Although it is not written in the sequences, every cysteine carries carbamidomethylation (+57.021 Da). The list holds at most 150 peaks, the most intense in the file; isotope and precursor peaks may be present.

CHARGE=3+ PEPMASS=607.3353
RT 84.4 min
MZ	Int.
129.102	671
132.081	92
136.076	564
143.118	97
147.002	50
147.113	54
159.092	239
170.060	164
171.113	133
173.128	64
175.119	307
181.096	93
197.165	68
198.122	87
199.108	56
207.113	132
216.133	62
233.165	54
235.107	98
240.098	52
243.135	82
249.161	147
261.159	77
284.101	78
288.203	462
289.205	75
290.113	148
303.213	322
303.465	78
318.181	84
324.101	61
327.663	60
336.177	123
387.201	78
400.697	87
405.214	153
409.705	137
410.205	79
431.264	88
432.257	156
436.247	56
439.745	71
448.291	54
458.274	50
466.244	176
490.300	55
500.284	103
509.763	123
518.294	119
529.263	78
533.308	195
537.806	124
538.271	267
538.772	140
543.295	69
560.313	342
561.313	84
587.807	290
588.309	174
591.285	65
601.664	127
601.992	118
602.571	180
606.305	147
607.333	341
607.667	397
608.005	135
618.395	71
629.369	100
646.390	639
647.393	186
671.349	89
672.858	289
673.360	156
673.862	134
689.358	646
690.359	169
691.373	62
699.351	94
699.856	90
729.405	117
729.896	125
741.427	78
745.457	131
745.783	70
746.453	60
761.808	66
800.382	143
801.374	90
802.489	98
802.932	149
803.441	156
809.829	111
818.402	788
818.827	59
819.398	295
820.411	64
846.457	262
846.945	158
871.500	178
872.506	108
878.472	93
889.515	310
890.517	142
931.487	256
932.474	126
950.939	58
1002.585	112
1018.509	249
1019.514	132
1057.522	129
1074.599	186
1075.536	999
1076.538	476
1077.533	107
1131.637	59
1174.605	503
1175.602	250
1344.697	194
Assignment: KSFLGIVGSLEEQEKR
Estimated confidence: 99%
Modified residues: none
Molecular formula: C80H134N22O26
Intensity explained: 71%
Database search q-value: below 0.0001
Stretches of unproven order: none
Annotated peaks: 175.119 y1, 303.213 y2, 432.257 y3, 560.313 y4, 689.358 y5, 818.402 y6, 409.705 y6(2+), 931.487 y7, 466.244 y7(2+), 1018.509 y8, 509.763 y8(2+), 1075.536 y9, 538.271 y9(2+), 1174.605 y10, 587.807 y10(2+), 1344.697 y12, 672.858 y12(2+), 729.405 y13(2+), 802.932 y14(2+), 846.457 y15(2+), 216.133 b2, 533.308 b5, 646.390 b6, 745.457 b7, 802.489 b8, 889.515 b9, 1002.585 b10, 1131.637 b11, 543.295 y4-NH3, 671.349 y5-H2O, 336.177 y5-H2O(2+), 800.382 y6-H2O, 801.374 y6-NH3, 400.697 y6-H2O(2+), 1057.522 y9-H2O, 529.263 y9-H2O(2+), 198.122 b2-H2O, 199.108 b2-NH3, 458.274 b4-H2O, 629.369 b6-NH3, 871.500 b9-H2O, 436.247 b9-H2O(2+), 618.395 a6, 601.664 precursor-NH3(3+), 607.333 precursor(3+), 143.118 internal LG-CO, 171.113 internal LG, 207.113 internal SF-CO, 233.165 internal FL-CO, 235.107 internal SF, 243.135 internal LE, 261.159 internal FL, 318.181 internal FLG, 405.214 internal SFLG, 431.264 internal FLGI, 410.205 y6(2+)+i, 538.772 y9(2+)+i, 561.313 y4+i, 588.309 y10(2+)+i, 607.667 precursor(3+)+i, 608.005 precursor(3+)+2i, 647.393 b6+i, 673.360 y12(2+)+i, 673.862 y12(2+)+2i, 690.359 y5+i, 803.441 y14(2+)+i, 819.398 y6+i, 872.506 b9-H2O+i, 890.517 b9+i, 1019.514 y8+i, 1076.538 y9+i, 1077.533 y9+2i, 1175.602 y10+i

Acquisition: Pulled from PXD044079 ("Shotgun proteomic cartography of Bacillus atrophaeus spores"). The sample comes from Bacillus atrophaeus ATCC 9372. Experimental condition: strain: ATCC 9372; material: spores; extract: SDS-PAGE single band, trypsin digest. The protease used was trypsin. Acquired on Q Exactive HF.